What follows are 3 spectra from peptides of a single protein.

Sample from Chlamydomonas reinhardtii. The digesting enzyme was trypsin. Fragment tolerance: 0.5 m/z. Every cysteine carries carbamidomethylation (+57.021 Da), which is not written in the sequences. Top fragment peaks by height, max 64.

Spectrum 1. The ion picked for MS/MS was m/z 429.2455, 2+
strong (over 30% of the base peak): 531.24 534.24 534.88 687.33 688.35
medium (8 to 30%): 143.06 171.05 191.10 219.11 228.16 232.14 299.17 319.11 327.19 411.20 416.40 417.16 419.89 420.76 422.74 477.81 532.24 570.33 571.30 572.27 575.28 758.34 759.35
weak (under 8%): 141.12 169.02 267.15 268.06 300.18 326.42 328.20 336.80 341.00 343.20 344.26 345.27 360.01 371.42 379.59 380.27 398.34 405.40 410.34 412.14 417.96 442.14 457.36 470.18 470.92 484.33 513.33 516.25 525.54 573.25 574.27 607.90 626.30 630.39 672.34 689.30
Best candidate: VAGVDALGR, confident
Matched peaks:
a2	143.06
b2	171.05
b3	228.16
y2	232.14
a4	299.17
b4 or y3-H2O	327.19
y3	345.27
b5	442.14
y5	531.24
y5 13C	532.24
b7	626.30
y6	630.39
y7	687.33
y7 13C	688.35
y8	758.34

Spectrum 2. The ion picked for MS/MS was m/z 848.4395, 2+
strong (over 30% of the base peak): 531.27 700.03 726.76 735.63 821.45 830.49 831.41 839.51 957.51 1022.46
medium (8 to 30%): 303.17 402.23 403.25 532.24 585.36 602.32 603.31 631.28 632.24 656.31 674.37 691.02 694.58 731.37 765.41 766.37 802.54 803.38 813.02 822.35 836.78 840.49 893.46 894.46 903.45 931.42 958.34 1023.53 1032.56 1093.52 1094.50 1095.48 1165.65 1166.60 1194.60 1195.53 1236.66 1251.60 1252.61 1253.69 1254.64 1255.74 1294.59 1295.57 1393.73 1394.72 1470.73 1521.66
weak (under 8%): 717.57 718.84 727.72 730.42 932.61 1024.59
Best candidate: IIAFGTAEQYAEVQR, confident
Matched peaks:
y2	303.17
y3	402.23
y4	531.27
y4 13C	532.24
b6-H2O	585.36
y5	602.32
b6	603.31
b7-H2O	656.31
b7	674.37
y12-H2O++	691.02
y12++	700.03
y13++	735.63
y6	765.41
y6 13C	766.37
b8	803.38
p-H2O++	839.51
y7	893.46
a9	903.45
b9	931.42
b9 13C	932.61
y8	1022.46
y8 13C	1023.53
y9	1093.52
b10	1094.50
b10 13C	1095.48
b11	1165.65
y10	1194.60
y10 13C	1195.53
y11	1251.60
y11 13C	1252.61
b12	1294.59
b12 13C	1295.57
b13	1393.73
b13 13C	1394.72
b14	1521.66

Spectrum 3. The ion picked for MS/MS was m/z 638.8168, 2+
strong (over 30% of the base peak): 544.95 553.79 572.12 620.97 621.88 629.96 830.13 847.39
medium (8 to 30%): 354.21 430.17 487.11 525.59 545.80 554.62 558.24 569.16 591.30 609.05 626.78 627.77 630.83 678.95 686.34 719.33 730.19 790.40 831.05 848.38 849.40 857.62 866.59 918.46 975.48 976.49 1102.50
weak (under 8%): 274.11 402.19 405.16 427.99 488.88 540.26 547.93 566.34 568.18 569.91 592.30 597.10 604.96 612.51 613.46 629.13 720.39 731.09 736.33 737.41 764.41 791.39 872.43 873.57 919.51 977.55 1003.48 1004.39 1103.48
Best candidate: GMLGAGAQWMVR, confident
Matched peaks:
a5	402.19
y3	405.16
b5	430.17
b6	487.11
b7-H2O	540.26
y10++	544.95
b7	558.24
y4	591.30
p-H2O++	629.96
b8	686.34
y5	719.33
y5 13C	720.39
y6	790.40
y6 13C	791.39
y7	847.39
y7 13C	848.38
b9	872.43
b9 13C	873.57
y8	918.46
y8 13C	919.51
y9	975.48
y9 13C	976.49
b10	1003.48
b11	1102.50
b11 13C	1103.48

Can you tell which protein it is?
Nuclear pore complex protein Nup85 (CHLRE_08g383650v5, A0A2K3DI91).

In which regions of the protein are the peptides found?
IIAFGTAEQYAEVQR (61-75), VAGVDALGR (582-590), GMLGAGAQWMVR (591-602).

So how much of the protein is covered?
36 of the 898 residues, or 4%.